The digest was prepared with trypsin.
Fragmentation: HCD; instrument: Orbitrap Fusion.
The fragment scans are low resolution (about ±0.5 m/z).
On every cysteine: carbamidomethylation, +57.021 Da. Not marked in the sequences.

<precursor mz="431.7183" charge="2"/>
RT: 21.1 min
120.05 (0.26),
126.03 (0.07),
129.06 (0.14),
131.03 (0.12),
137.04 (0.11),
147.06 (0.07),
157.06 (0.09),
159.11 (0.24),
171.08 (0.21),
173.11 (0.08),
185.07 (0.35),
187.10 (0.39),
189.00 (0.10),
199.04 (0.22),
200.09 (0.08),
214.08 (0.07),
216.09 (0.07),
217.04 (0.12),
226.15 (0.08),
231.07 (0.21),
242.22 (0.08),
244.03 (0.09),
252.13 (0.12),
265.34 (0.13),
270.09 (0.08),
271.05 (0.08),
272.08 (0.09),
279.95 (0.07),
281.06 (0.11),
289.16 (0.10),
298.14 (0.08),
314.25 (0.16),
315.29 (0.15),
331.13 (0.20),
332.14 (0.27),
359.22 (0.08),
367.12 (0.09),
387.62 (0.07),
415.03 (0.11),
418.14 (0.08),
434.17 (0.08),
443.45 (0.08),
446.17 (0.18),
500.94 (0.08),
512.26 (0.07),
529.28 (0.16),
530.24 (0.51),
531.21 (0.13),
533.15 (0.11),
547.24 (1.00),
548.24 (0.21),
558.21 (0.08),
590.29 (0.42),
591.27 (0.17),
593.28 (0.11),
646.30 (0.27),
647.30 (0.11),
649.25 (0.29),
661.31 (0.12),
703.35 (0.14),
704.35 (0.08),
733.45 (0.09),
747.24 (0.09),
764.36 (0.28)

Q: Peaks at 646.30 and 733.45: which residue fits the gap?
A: A gap of 87.15 fits serine (S), residue mass 87.03.

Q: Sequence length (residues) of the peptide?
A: The peptide is 7 residues long.

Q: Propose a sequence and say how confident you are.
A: ESVNTFR[+10.0083] (confidence 0.99)

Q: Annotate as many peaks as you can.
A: 185.07 (y1+), 332.14 (y2+), 547.24 (y4+), 646.30 (y5+), 733.45 (y6+), 367.12 (y6++), 217.04 (b2+), 529.28 (y4-H2O+), 530.24 (y4-NH3+), 199.04 (b2-H2O+), 298.14 (b3-H2O+), 189.00 (a2+), 120.05 (Imm-F), 548.24 (y4+ isotope), 647.30 (y5+ isotope)

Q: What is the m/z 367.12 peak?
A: m/z 367.12 corresponds to y6++, i.e. the last 6 residues (SVNTFR), charge 2+.

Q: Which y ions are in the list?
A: y1, y2, y4, y5 and y6.

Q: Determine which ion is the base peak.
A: At m/z 547.24 the ion is y4+, which denotes the last 4 residues (NTFR), charge 1+.

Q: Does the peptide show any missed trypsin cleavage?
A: No missed sites.